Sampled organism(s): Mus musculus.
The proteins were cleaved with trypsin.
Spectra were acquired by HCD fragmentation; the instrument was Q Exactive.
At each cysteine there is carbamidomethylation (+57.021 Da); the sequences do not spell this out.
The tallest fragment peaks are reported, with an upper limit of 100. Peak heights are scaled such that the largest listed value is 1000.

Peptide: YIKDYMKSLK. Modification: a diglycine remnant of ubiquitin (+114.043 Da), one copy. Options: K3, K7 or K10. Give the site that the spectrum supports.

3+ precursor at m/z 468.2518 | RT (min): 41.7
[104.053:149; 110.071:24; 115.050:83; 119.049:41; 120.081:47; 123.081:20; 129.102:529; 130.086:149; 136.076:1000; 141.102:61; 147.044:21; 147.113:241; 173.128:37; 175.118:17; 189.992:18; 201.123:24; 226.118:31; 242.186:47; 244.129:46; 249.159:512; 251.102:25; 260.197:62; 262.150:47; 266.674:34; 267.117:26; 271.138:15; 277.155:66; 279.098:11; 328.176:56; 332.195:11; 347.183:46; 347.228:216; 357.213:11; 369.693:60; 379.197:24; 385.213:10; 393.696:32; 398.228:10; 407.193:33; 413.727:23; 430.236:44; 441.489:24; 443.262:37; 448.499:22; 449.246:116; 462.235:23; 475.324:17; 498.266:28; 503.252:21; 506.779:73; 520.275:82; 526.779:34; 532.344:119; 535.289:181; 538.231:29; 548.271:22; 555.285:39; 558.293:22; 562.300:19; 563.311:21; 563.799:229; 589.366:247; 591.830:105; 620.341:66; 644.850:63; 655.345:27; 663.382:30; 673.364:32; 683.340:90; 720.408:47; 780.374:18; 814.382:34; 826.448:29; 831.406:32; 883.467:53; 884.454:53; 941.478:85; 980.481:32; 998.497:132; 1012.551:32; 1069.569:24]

Compatible with y1 at 147.113, y2 at 260.197 and y3 at 347.228: K7. Not compatible: K10. Supporting ion data: y4 at 589.366, b5 at 683.340 and y7 at 998.497. Fit: K7, not K3. The modification is assigned to K7: YIKDYMK[GG]SLK.

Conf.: 0.99
Matched peaks:
m/z 104.053: imm(M)
m/z 129.102: y1-H2O
m/z 130.086: y1-NH3
m/z 136.076: imm(Y)
m/z 147.113: y1
m/z 173.128: internal-SL-CO
m/z 201.123: internal-SL
m/z 242.186: y2-H2O
m/z 244.129: internal-KD
m/z 249.159: a2
m/z 251.102: internal-DY-CO
m/z 260.197: y2
m/z 277.155: b2
m/z 279.098: internal-DY
m/z 347.228: y3
m/z 357.213: internal-IKD
m/z 407.193: internal-KDY
m/z 443.262: internal-K[GG]SL
m/z 503.252: b4-NH3
m/z 520.275: b4
m/z 538.231: internal-KDYM
m/z 555.285: y8-NH3++
m/z 563.799: y8++
m/z 589.366: y4
m/z 620.341: y9++
m/z 655.345: a5
m/z 683.340: b5
m/z 720.408: y5
m/z 814.382: b6
m/z 883.467: y6
m/z 980.481: y7-H2O
m/z 998.497: y7